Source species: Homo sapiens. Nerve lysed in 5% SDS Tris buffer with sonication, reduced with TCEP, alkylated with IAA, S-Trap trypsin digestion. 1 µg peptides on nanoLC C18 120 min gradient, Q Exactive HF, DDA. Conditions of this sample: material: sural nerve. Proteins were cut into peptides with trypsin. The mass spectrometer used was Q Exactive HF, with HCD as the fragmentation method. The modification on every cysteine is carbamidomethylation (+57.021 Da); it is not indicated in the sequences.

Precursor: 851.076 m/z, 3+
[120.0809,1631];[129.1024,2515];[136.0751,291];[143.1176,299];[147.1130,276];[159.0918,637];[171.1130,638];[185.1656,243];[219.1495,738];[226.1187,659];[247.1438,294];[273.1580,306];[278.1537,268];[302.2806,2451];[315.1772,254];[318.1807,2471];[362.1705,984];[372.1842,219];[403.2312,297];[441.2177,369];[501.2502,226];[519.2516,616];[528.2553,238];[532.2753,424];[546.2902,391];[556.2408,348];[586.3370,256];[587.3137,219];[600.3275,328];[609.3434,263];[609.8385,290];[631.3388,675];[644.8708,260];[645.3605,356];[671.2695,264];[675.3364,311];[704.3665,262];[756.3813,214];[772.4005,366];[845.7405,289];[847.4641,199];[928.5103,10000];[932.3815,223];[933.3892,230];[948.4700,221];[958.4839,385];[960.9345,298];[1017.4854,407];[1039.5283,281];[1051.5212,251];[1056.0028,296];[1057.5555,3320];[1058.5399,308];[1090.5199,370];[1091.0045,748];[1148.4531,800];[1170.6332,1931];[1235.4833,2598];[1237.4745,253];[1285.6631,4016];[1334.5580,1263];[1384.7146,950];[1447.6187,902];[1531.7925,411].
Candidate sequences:
- [Acetyl]-SNKFLGTWKLVSSENFDDYMK	near certain, 99%
Modifications: acetylation on the N-terminus; Calculated mass: 2550.2101 Da; Bonds covered: 12 of 20; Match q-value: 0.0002; Protein match: Myelin P2 protein (PMP2, P02689); Position in protein: 2-22; Organism: Homo sapiens; Observed mass: 2550.206 Da
Identified fragments: immonium F = 120.08; y1-H2O = 129.10; immonium Y = 136.08; y1 = 147.11; immonium W = 159.09; y2 = 278.15; b3 = 372.18; y3 = 441.22; b4-H2O = 501.25; b4 = 519.25; y4 = 556.24; b10-H2O++ = 600.33; b10++ = 609.34; y5 = 671.27; b7-H2O = 772.40; y7 = 932.38; y7 isotope = 933.39; b8-H2O = 958.48; b18++ = 1056.00; y18++ = 1090.52; y9 = 1148.45; y10 = 1235.48; y11 = 1334.56; y12 = 1447.62
Likely interfering peptide: AVFVDLEPTVIDEVR, charge 2, m/z 851.46; its peaks: b2 = 171.11; b3 = 318.18; y3 = 403.23; b5 = 532.28; y5 = 631.34; b6 = 645.36; y8 = 928.51; y9 = 1057.56; y10 = 1170.63; y11 = 1285.66; y13 = 1531.79